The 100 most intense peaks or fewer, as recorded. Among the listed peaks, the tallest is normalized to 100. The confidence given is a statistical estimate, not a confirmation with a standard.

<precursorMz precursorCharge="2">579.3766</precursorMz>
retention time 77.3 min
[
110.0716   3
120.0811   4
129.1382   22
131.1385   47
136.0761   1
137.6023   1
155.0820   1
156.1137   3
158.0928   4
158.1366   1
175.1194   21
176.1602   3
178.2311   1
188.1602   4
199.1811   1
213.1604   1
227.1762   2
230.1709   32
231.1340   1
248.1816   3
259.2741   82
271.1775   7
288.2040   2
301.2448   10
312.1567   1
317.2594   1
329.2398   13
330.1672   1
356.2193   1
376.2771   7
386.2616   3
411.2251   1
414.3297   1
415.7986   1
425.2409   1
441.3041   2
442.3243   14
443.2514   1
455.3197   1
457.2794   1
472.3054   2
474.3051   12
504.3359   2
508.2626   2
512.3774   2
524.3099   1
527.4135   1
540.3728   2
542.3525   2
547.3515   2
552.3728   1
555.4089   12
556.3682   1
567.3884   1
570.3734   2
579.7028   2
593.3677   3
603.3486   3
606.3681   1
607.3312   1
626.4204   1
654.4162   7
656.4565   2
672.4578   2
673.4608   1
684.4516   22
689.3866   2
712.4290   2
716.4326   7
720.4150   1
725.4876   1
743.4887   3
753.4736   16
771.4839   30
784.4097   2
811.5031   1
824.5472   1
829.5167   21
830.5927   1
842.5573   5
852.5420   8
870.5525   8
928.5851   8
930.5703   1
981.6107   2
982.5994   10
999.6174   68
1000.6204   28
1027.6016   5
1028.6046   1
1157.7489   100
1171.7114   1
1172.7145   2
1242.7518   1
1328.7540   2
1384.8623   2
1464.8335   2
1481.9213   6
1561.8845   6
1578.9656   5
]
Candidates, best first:
1. (tmt)-VLLESVLR, confident, 99%
Chemical formula: C50[13C]4H97N12[15N]O14
Precursor error: +0.3 ppm
Backbone bonds with an ion: 7 of 7
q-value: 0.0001
Organism: Bacillus subtilis
What each peak is: 1157.7489 = parent | 131.1385 = reporter ion | 230.1709 = intact tag | 771.4839 = b5 | 129.1382 = reporter ion | 684.4516 = b4 | 175.1194 = y1 | 829.5167 = y7 | 753.4736 = b5-H2O | 442.3243 = b2 | 329.2398 = b1 | 555.4089 = b3 | 474.3051 = y4 | 301.2448 = a1 | 852.5420 = b6-H2O | 870.5525 = b6 | 716.4326 = y6 | 271.1775 = y2-NH3 | 842.5573 = a6 | 158.0928 = y1-NH3 | 743.4887 = a5 | 603.3486 = y5 | 656.4565 = a4 | 570.3734 = parent-H2O++ | 288.2040 = y2 | 356.2193 = int. LLE | 457.2794 = y4-NH3 | 330.1672 = int. LES | 312.1567 = int. LES-H2O | 414.3297 = a2 | 527.4135 = a3 | 811.5031 = y7-H2O | 443.2514 = int. LLES

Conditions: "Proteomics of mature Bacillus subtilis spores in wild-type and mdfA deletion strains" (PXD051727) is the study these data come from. The sample was obtained from Bacillus subtilis PY79. Conditions of this sample: strain: PY79; material: mature spores; extract: high pH reversed-phase peptide fraction; fraction: 6. Digestion enzyme: trypsin. Instrument: Orbitrap Fusion.